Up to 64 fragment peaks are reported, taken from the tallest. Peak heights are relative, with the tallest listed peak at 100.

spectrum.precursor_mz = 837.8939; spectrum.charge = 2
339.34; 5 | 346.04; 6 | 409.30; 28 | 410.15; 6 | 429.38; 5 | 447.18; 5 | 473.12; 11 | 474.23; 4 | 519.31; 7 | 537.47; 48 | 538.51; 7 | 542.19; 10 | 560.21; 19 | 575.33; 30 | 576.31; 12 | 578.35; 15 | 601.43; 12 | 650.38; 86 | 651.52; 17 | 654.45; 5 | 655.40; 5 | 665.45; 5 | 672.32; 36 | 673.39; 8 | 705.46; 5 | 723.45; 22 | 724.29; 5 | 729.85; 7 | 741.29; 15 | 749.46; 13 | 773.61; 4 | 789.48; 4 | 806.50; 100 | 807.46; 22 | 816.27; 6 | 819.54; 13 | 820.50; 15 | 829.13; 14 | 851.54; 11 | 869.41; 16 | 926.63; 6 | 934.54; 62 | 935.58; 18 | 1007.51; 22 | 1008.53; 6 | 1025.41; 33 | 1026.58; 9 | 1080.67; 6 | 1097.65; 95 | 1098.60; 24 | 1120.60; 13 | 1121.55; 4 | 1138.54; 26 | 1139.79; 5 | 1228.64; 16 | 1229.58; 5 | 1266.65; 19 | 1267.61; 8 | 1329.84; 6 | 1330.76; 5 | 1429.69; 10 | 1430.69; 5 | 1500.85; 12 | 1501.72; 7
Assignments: [(409.30, "y3 +YAR"), (537.47, "y4 +Q"), (650.38, "y5 +L"), (749.46, "y6 +V"), (806.50, "y7 +G"), (934.54, "y8 +Q"), (1097.65, "y9 +Y"), (1228.64, "y10 +M"), (1329.84, "y11 +T"), (665.45, "y11(2+)"), (729.85, "y12(2+) +E"), (346.04, "b3 +SEE"), (447.18, "b4 +T"), (578.35, "b5 +M"), (741.29, "b6 +Y"), (869.41, "b7 +Q"), (1025.41, "b9 +GV"), (1138.54, "b10 +L"), (1266.65, "b11 +Q"), (1429.69, "b12 +Y"), (1500.85, "b13 +A"), (519.31, "y4-H2O"), (789.48, "y7-NH3"), (1080.67, "y9-NH3"), (560.21, "b5-H2O"), (723.45, "b6-H2O"), (1007.51, "b9-H2O"), (1120.60, "b10-H2O"), (829.13, "parent-H2O(2+)"), (410.15, "y3 M+1"), (538.51, "y4 M+1"), (651.52, "y5 M+1"), (807.46, "y7 M+1"), (935.58, "y8 M+1"), (1026.58, "b9 M+1"), (1098.60, "y9 M+1"), (1229.58, "y10 M+1"), (1267.61, "b11 M+1"), (1330.76, "y11 M+1"), (1430.69, "b12 M+1"), (1501.72, "b13 M+1")]
Rank 1: SEETMYQGVLQYAR (prob. 99%)
Elemental formula: C72H111N19O25S
Error: +0.8 ppm
Explained intensity: 79%
Backbone bonds with an ion: 12 of 13
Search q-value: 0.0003
Taxon: Thermaerobacillus caldiproteolyticus
Measured neutral mass: 1673.773 Da

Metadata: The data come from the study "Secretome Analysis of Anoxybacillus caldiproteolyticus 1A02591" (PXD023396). The sample originates from Thermaerobacillus caldiproteolyticus. Experimental condition: strain: 1A02591; material: culture supernatant (secretome); medium: casein medium (0.3% casein, 0.2% yeast extract, artificial seawater, pH 7.5); time: 12 h growth at 55°C; extract: TCA/acetone precipitated proteins, trypsin digest; genome: JAEILW000000000. Proteins were proteolysed with trypsin. Precursors were fragmented using CID; instrument: LTQ Orbitrap Elite. Expect fragment mass errors of up to 0.5 m/z.